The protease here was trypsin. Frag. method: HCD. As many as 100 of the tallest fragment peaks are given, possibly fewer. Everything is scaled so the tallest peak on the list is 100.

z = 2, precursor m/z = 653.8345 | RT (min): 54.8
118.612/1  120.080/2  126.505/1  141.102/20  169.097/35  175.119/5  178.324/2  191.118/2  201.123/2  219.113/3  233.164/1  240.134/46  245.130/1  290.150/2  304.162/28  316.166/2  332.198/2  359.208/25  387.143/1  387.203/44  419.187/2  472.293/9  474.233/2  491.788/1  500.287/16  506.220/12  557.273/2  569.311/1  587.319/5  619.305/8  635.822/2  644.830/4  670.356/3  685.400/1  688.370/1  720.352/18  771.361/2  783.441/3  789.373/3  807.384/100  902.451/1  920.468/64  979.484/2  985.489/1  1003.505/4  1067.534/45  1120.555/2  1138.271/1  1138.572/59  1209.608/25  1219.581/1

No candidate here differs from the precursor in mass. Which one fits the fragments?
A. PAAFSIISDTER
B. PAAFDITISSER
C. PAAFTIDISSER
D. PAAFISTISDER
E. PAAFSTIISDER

D = PAAFISTISDER.

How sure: 99%
Marked peaks:
m/z 120.080: imm F
m/z 141.102: a2
m/z 169.097: b2
m/z 175.119: y1
m/z 191.118: int AF-CO
m/z 201.123: int IS
m/z 219.113: int AF
m/z 240.134: b3
m/z 290.150: int AAF
m/z 304.162: y2
m/z 332.198: int AFI
m/z 359.208: a4
m/z 387.203: b4
m/z 419.187: y3
m/z 472.293: a5
m/z 500.287: b5
m/z 506.220: y4
m/z 569.311: b6-H2O
m/z 587.319: b6
m/z 619.305: y5
m/z 644.830: precursor-H2O^2+
m/z 670.356: b7-H2O
m/z 688.370: b7
m/z 720.352: y6
m/z 783.441: b8-H2O
m/z 789.373: y7-H2O
m/z 807.384: y7
m/z 902.451: y8-H2O
m/z 920.468: y8
m/z 985.489: b10-H2O
m/z 1003.505: b10
m/z 1067.534: y9
m/z 1120.555: y10-H2O
m/z 1138.572: y10
m/z 1209.608: y11